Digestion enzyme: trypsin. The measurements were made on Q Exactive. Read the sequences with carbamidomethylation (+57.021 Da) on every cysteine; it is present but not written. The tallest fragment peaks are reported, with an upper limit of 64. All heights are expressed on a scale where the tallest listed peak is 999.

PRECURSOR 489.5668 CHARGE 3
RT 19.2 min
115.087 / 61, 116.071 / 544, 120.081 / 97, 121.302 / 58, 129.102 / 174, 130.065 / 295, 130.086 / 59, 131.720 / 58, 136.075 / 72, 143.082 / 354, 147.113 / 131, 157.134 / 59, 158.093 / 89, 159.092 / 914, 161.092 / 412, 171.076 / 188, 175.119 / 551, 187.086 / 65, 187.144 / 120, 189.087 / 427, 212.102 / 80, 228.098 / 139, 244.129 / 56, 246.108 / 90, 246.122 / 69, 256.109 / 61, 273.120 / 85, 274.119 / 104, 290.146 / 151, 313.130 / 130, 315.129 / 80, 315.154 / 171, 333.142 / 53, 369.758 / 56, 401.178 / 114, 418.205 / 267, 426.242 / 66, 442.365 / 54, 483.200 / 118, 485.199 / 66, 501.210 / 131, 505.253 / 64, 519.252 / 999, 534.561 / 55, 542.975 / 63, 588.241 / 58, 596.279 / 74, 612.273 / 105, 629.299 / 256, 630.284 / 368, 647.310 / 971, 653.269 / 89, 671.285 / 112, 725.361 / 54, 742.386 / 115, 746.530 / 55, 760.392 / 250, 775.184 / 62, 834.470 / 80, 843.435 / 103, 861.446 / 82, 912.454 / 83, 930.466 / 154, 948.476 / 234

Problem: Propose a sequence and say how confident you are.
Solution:
1) STGSWSTLQTQDR	0.99

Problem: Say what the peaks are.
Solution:
158.093	y1-17
159.092	imm. W
161.092	a2
171.076	b2-18
175.119	y1
189.087	b2
228.098	b3-18
246.108	b3
246.122	internal SW-28
256.109	internal SW-18
273.120	y2-17
274.119	internal SW
290.146	y2
315.129	b4-18
315.154	y5-18^2
333.142	b4
401.178	y3-17
418.205	y3
501.210	b5-18
519.252	y4
588.241	b6-18
629.299	y5-18
630.284	y5-17
647.310	y5
742.386	y6-18
760.392	y6
843.435	y7-18
861.446	y7
930.466	y8-18
948.476	y8

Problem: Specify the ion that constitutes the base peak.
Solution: Assignment for m/z 519.252: y4, i.e. the last 4 residues (TQDR), charge 1+.

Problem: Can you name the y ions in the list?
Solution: y1, y2, y3, y4, y5, y6, y7 and y8.

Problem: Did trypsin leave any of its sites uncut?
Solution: No missed sites.